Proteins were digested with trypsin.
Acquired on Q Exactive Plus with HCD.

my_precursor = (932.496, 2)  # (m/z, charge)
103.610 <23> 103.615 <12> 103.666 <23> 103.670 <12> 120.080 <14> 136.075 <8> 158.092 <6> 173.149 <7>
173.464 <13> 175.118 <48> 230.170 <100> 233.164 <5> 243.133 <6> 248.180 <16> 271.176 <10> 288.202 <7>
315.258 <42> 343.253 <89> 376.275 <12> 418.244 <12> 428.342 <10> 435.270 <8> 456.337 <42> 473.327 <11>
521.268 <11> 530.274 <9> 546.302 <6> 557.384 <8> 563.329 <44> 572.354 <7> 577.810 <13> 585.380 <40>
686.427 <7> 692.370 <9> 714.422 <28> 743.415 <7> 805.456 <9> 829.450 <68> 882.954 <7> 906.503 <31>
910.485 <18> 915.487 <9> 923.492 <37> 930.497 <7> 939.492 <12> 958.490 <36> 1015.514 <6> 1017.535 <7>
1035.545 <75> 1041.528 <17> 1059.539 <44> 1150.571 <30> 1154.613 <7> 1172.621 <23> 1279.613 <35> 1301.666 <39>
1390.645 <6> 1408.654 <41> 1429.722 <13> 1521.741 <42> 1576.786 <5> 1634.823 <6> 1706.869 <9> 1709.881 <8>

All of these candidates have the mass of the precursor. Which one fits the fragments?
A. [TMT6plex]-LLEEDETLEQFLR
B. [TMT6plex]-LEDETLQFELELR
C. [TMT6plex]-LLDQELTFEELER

A: [TMT6plex]-LLEEDETLEQFLR.

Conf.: very high, 99%
Interpreted peaks:
175.12  y1
288.20  y2
435.27  y3
563.33  y4
692.37  y5
805.46  y6
906.50  y7
1035.55  y8
1150.57  y9
1279.61  y10
1408.65  y11
1521.74  y12
343.25  b1
456.34  b2
585.38  b3
714.42  b4
829.45  b5
958.49  b6
1059.54  b7
1172.62  b8
1301.67  b9
1429.72  b10
1576.79  b11
158.09  y1-NH3
271.18  y2-NH3
418.24  y3-NH3
546.30  y4-NH3
1017.54  y8-H2O
1390.65  y11-H2O
1041.53  b7-H2O
1154.61  b8-H2O
315.26  a1
428.34  a2
557.38  a3
686.43  a4
930.50  a6
923.49  parent-H2O(2+)
243.13  internal-LE
120.08  imm(F)
230.17  intact tag